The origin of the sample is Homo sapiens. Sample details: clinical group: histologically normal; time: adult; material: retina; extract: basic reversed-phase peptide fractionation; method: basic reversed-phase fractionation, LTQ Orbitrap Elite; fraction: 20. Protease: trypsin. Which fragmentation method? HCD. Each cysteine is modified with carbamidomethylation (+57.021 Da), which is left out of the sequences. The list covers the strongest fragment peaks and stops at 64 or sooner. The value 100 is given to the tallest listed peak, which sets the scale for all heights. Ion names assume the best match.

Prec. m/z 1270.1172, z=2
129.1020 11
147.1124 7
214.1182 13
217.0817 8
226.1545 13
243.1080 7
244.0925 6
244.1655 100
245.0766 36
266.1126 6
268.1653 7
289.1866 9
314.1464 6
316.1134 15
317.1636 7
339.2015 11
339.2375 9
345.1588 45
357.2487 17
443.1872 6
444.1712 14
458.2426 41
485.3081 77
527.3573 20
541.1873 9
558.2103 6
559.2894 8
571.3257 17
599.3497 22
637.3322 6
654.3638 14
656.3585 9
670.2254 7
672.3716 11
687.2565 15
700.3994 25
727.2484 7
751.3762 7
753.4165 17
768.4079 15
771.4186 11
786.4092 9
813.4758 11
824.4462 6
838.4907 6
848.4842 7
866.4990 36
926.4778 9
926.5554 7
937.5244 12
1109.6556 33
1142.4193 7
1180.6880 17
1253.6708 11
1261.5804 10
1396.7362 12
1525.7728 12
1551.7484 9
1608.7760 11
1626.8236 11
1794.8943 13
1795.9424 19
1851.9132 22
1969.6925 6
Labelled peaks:
  147.1124 y1
  244.1655 y2
  357.2487 y3
  527.3573 y5
  771.4186 y7
  1109.6556 y10
  1180.6880 y11
  926.4778 y18²⁺
  245.0766 b2
  316.1134 b3
  444.1712 b4
  558.2103 b5
  687.2565 b6
  129.1020 y1-H2O
  226.1545 y2-H2O
  339.2375 y3-H2O
  753.4165 y7-H2O
  541.1873 b5-NH3
  670.2254 b6-NH3
  727.2484 b7-NH3
  217.0817 a2
  314.1464 AQN internal
  443.1872 EAQN internal
Likeliest peptide: DEAQNEGPATESEAPLKEDGLLPK as its M+1 isotope (prob. 90%)
Modifications: none; Chemical formula: C107H172N28O43; Calculated mass: 2537.2133 Da; Intensity explained: 40%; Bond coverage: 12 of 23; From protein: Cell cycle and apoptosis regulator protein 2 (CCAR2, Q8N163); Residues: 600-623; Taxon: Homo sapiens; Precursor neutral mass: 2538.220 Da (M+1 peak); Residues whose order the peaks leave open: D1-E2, G7-E13, P15-K17, E18-D19, G20-L21